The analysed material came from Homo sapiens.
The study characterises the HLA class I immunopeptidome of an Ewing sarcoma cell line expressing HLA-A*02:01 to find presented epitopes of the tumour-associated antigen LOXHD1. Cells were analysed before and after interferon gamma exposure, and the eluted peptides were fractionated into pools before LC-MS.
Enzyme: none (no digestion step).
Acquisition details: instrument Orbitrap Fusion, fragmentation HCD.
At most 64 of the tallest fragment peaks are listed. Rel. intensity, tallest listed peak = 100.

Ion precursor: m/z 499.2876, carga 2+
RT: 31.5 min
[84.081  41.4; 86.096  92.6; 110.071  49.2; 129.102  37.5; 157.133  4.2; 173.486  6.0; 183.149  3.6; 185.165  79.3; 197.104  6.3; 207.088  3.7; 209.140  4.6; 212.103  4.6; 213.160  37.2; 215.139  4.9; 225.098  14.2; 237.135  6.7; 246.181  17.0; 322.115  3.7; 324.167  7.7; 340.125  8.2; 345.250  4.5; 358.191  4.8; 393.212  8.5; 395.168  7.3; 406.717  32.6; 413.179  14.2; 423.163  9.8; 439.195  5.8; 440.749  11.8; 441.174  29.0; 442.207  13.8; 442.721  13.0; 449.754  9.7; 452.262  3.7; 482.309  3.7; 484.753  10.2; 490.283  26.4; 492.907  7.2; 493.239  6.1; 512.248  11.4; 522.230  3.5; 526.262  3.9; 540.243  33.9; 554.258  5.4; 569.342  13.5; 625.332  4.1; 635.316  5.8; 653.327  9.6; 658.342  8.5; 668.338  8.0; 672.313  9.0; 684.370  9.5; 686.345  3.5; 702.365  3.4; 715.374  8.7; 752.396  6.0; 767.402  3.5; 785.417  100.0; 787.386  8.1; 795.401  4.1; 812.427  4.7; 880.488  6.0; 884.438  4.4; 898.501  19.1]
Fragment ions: 246.181 is y2, 345.250 is y3, 482.309 is y4, 569.342 is y5, 684.370 is y6, 785.417 is y7, 393.212 is y7++, 898.501 is y8, 449.754 is y8++, 213.160 is b2, 653.327 is b6, 752.396 is b7, 880.488 is b8, 440.749 is b8++, 767.402 is y7-H2O, 635.316 is b6-H2O, 185.165 is a2, 625.332 is a6, 490.283 is precursor-H2O++, 197.104 is int(SH-CO), 207.088 is int(SH-H2O), 209.140 is int(HV-CO), 215.139 is int(LT), 225.098 is int(SH), 237.135 is int(HV), 322.115 is int(DSH-H2O), 324.167 is int(SHV), 340.125 is int(DSH), 439.195 is int(DSHV), 441.174 is int(TDSH), 452.262 is int(SHVK), 84.081 is immonium K-NH3, 86.096 is immonium L/I, 110.071 is immonium H
Sequences that fit:
- VLTDSHVKV	99%
Mods: none; Intensity explained: 69%; Cleavages seen: 8 of 8; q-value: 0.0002; Precursor neutral mass: 996.561 Da; Stretches of unproven order: none